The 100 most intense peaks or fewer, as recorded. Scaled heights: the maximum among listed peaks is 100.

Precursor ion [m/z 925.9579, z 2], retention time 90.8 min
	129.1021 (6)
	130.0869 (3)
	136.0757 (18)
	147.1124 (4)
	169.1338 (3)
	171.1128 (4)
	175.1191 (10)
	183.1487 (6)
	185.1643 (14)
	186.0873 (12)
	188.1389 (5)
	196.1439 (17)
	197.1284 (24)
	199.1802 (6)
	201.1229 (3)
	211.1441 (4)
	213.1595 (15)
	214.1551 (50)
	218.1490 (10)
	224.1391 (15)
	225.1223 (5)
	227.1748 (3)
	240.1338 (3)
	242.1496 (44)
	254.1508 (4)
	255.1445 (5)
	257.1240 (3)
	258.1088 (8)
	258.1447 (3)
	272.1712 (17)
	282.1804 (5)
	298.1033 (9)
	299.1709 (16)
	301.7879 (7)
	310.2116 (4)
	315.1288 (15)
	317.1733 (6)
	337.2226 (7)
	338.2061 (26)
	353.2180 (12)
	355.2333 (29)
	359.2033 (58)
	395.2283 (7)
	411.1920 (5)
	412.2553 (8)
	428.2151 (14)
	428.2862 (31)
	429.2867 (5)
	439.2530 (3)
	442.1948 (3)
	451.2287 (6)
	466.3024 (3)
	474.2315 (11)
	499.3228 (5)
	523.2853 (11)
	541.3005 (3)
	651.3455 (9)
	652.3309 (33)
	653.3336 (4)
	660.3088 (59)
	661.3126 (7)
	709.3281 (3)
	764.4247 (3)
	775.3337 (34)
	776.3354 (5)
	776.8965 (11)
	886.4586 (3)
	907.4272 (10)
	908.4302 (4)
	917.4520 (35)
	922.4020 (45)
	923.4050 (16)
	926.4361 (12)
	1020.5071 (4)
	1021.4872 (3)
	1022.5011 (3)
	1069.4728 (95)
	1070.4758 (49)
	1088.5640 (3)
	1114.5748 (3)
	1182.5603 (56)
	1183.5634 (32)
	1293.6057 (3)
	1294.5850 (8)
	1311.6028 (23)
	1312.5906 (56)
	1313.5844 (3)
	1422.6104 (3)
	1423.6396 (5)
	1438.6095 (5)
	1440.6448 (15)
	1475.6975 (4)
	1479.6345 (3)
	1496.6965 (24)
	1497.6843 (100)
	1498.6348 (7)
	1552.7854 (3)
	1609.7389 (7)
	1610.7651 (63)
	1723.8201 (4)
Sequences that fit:
1) QLLGQEIFFDWDSPR (prob. 99%)
Calculated mass: 1849.8999 Da | Explained intensity: 61% | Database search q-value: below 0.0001 | Species: Sordaria macrospora
Annotation:
175.1191,y1
272.1712,y2
359.2033,y3
474.2315,y4
660.3088,y5
775.3337,y6
922.4020,y7
1069.4728,y8
1182.5603,y9
1311.6028,y10
1496.6965,y12
242.1496,b2
355.2333,b3
412.2553,b4
255.1445,y2-17
1294.5850,y10-17
1479.6345,y12-17
224.1391,b2-18
225.1223,b2-17
337.2226,b3-18
338.2061,b3-17
395.2283,b4-17
523.2853,b5-17
651.3455,b6-18
652.3309,b6-17
764.4247,b7-18
1475.6975,b12-17
214.1551,a2
917.4520,prec-17^2+
171.1128,internal-LG
186.0873,internal-GQ
199.1802,internal-LL-28
227.1748,internal-LL
258.1088,internal-QE
299.1709,internal-LGQ
315.1288,internal-GQE
428.2151,internal-LGQE
653.3336,b6-17 M+1
661.3126,y5 M+1
776.3354,y6 M+1
923.4050,y7 M+1
1070.4758,y8 M+1
1183.5634,y9 M+1

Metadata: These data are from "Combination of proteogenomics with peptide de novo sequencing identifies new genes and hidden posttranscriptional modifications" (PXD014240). The sample was obtained from Sordaria macrospora. Sample details: strain: R19027 (wild type); genotype: wild type; genome: PRJNA391581; material: mycelium; time: 7 days; medium: BMM liquid medium; method: trypsin digestion, pH 8. Digested with trypsin.